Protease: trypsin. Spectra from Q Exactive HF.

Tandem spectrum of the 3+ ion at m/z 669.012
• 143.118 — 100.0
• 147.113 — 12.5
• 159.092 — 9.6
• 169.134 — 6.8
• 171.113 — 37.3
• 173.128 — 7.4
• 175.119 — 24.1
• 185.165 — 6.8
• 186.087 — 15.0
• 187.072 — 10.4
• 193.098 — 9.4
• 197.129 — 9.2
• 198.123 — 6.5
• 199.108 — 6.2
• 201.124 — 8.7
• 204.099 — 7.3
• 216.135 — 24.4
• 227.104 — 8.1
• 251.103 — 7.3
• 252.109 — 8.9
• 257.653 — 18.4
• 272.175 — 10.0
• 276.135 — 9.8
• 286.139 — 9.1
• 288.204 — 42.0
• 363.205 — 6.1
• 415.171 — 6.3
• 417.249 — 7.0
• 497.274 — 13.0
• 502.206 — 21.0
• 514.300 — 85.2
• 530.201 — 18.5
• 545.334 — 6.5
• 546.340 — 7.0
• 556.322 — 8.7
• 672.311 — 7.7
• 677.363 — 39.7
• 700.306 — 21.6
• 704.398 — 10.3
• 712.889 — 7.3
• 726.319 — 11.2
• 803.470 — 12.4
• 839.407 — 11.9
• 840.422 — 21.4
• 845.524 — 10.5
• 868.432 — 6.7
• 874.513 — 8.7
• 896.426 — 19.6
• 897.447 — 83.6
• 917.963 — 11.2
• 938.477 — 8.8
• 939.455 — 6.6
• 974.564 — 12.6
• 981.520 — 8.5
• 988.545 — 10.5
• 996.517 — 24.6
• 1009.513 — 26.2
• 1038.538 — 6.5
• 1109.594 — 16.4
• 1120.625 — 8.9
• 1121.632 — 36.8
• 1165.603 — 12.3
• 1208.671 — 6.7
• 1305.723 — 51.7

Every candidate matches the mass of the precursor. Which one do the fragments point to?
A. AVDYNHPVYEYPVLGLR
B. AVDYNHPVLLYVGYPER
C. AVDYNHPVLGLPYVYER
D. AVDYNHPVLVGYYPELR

D; AVDYNHPVLVGYYPELR.

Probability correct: 0.99
Peaks accounted for: a2 at 143.12, int PV-CO at 169.13, b2 at 171.11, y1 at 175.12, int PV at 197.13, int PE-CO at 199.11, int PE at 227.10, int NH at 252.11, y4++ at 257.65, b3 at 286.14, y2 at 288.20, int YNH at 415.17, y3 at 417.25, y4-NH3 at 497.27, y4 at 514.30, int DYNH at 530.20, a6 at 672.31, y5 at 677.36, b6 at 700.31, y12-H2O++ at 712.89, y6 at 840.42, a8 at 868.43, b8 at 896.43, y7 at 897.45, y15++ at 917.96, a9 at 981.52, y8 at 996.52, b9 at 1009.51, y9 at 1109.59, b11 at 1165.60, y10 at 1208.67, y11 at 1305.72